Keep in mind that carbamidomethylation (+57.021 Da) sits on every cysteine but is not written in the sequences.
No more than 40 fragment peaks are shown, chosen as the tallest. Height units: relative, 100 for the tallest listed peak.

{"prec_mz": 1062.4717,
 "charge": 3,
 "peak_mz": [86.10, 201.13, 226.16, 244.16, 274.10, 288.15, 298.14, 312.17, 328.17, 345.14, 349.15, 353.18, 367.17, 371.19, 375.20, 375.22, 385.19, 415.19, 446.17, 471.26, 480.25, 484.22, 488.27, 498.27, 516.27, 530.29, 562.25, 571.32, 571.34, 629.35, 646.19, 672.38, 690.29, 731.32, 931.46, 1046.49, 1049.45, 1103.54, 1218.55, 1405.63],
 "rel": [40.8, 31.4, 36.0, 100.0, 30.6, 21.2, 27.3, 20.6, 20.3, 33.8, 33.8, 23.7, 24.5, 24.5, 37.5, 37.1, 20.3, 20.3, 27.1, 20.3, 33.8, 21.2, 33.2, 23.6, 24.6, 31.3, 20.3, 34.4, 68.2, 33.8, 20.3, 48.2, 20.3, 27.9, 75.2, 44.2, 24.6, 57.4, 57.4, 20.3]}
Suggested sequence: EVSSLLSYTQDLTGDGDGEDGDGSDTPVMPK (high)
Precursor error: +1.7 ppm; Source protein: DNA (cytosine-5)-methyltransferase 3B (DNMT3B, Q9UBC3); Protein positions: 59-89; Organism: Homo sapiens; Precursor neutral mass: 3184.393 Da; Residues whose order the peaks leave open: E1-L5, S7-E19, D20-G21, G23-D25, P27-V28, P30-K31
Peaks accounted for:
L/I immonium 86.10
y2+ 244.16
TGD internal 274.10
b3-H2O+ 298.14
PVM internal 328.17
TQD internal 345.14
y3+ 375.20
a5+ 488.27
b5+ 516.27
y5+ 571.32
b6+ 629.35
y6+ 672.38
y9+ 931.46
y10+ 1046.49
y12+ 1218.55

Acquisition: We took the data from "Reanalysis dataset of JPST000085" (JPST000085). The sample originates from Homo sapiens. The sample: strain: 585A1 induced pluripotent stem cell line; material: cells. Enzymatic digestion was performed using trypsin. Instrument: TripleTOF 5600.